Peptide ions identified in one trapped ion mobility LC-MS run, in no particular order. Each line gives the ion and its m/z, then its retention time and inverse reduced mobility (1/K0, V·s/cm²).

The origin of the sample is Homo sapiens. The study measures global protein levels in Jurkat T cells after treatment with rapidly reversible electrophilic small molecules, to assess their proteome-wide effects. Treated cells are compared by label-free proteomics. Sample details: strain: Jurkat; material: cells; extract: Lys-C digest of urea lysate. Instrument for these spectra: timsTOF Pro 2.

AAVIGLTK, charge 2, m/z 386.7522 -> 1/K0 0.710, RT 25.1 min
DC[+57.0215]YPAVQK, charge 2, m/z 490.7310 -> 1/K0 0.782, RT 19.5 min
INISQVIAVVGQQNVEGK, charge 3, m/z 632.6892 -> 1/K0 0.881, RT 44.1 min
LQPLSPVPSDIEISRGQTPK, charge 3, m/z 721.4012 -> 1/K0 0.944, RT 32.8 min
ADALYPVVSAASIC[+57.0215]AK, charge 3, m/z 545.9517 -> 1/K0 0.865, RT 36.7 min
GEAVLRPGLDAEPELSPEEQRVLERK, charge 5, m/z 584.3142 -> 1/K0 0.833, RT 31.5 min
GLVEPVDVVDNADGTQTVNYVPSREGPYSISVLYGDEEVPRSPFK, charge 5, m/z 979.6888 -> 1/K0 1.145, RT 42.7 min
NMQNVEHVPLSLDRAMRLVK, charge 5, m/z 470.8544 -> 1/K0 0.767, RT 34.7 min
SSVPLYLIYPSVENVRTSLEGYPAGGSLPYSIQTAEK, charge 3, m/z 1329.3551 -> 1/K0 1.150, RT 47.6 min
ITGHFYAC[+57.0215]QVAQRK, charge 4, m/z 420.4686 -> 1/K0 0.743, RT 21.0 min
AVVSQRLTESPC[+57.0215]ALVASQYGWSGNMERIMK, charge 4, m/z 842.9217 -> 1/K0 1.037, RT 38.9 min
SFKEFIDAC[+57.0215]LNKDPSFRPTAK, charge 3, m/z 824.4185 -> 1/K0 0.980, RT 34.5 min
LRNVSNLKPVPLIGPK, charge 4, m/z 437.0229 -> 1/K0 0.759, RT 28.9 min
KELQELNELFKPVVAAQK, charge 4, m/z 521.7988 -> 1/K0 0.754, RT 36.0 min
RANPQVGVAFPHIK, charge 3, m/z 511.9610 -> 1/K0 0.812, RT 27.3 min
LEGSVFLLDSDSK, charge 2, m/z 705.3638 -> 1/K0 0.956, RT 37.4 min
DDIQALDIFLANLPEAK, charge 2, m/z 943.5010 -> 1/K0 1.097, RT 54.4 min
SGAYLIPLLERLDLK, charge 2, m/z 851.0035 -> 1/K0 1.116, RT 47.1 min